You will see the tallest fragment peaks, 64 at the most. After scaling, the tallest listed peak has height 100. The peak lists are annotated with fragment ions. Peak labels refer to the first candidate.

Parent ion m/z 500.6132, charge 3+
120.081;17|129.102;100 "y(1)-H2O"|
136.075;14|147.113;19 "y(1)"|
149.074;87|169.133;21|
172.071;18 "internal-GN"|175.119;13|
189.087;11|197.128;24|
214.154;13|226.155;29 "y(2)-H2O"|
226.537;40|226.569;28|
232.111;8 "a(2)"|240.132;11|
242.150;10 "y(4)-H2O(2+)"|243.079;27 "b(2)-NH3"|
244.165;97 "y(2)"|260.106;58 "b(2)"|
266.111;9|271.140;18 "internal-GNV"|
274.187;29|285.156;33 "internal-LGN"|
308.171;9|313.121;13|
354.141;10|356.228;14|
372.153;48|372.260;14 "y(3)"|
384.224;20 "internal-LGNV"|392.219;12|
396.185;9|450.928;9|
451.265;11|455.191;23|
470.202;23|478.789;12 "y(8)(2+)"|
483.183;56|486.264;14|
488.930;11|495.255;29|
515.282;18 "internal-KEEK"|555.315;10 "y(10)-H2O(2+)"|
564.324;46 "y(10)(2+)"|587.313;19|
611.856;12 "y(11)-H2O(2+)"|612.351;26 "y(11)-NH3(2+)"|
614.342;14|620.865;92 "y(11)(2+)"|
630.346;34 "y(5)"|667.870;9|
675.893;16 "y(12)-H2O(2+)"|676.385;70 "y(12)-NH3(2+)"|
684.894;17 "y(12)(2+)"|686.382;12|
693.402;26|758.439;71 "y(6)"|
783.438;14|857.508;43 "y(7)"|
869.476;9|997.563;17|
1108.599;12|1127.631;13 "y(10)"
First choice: MQLGNVVKEEKPK
Probability: 0.99
Modifications: none
Formula: C65H114N18O20S
Theoretical neutral mass: 1498.8177 Da
Error: +0.0 ppm
Matched intensity: 56%
Backbone bonds with an ion: 10 of 12
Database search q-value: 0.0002
From protein: DNA-binding response regulator (CBS1_08385, A0ABX5QTY5)
Protein's organism: Fervidobacterium changbaicum
Order not fixed by the main ion series: G4-N5

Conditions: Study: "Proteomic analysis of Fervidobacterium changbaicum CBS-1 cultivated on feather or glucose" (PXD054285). The sample is from Fervidobacterium changbaicum. Sample conditions: strain: CBS-1; genome: CP026721. Protein cleavage by trypsin. Measurements were performed with Orbitrap Exploris 480 as the instrument.